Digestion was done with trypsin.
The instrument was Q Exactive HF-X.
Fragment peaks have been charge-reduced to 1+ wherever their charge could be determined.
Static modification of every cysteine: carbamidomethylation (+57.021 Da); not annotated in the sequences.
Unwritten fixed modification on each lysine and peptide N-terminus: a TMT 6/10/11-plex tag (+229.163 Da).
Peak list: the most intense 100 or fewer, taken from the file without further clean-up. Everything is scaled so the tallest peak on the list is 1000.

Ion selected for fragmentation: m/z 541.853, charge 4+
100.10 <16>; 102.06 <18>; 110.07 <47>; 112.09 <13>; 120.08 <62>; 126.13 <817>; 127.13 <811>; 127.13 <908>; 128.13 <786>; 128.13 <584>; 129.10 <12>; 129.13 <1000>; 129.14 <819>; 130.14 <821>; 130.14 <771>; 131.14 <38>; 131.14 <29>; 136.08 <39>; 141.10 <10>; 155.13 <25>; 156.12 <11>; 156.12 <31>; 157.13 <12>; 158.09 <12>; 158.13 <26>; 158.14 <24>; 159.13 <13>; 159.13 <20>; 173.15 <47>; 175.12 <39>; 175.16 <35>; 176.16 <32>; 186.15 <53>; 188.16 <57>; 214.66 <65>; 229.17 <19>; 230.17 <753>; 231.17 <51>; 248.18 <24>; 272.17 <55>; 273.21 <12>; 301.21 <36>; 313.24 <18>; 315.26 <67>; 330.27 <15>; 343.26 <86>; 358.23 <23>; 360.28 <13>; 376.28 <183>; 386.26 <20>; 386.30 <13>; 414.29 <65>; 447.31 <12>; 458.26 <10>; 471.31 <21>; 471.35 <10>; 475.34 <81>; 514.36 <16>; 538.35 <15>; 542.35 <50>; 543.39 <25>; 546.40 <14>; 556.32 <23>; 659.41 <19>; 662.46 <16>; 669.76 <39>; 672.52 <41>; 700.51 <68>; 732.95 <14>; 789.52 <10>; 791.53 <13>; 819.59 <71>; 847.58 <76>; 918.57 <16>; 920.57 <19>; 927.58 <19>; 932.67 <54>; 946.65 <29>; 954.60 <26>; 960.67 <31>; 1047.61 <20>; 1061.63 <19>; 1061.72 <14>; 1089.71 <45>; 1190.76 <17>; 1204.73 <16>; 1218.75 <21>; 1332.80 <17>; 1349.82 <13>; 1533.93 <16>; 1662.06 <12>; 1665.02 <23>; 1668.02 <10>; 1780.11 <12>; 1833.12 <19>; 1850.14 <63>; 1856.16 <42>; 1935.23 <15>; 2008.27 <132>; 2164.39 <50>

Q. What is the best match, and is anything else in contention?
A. {"LKFLEENKVK": "very high"}

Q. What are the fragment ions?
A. 376.28 [y1], 475.34 [y2], 946.65 [y4], 538.35 [y5++], 1204.73 [y6], 659.41 [y7++], 732.95 [y8++], 343.26 [b1], 700.51 [b2], 847.58 [b3], 960.67 [b4], 1089.71 [b5], 1218.75 [b6], 1332.80 [b7], 315.26 [a1], 672.52 [a2], 819.59 [a3], 932.67 [a4], 1061.72 [a5], 1190.76 [a6], 2164.39 [parent], 102.06 [imm E], 120.08 [imm F], 230.17 [whole tag], 126.13 [reporter], 127.13 [reporter], 127.13 [reporter], 128.13 [reporter], 128.13 [reporter], 129.13 [reporter], 129.14 [reporter], 130.14 [reporter], 130.14 [reporter], 131.14 [reporter], 131.14 [reporter], 231.17 [whole tag isotope]

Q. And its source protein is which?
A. Arfaptin-1 (ARFIP1, P53367), residues 315 to 324.

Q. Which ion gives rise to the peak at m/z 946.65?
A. m/z 946.65 = y4; the last 4 residues (NKVK), charge 1+.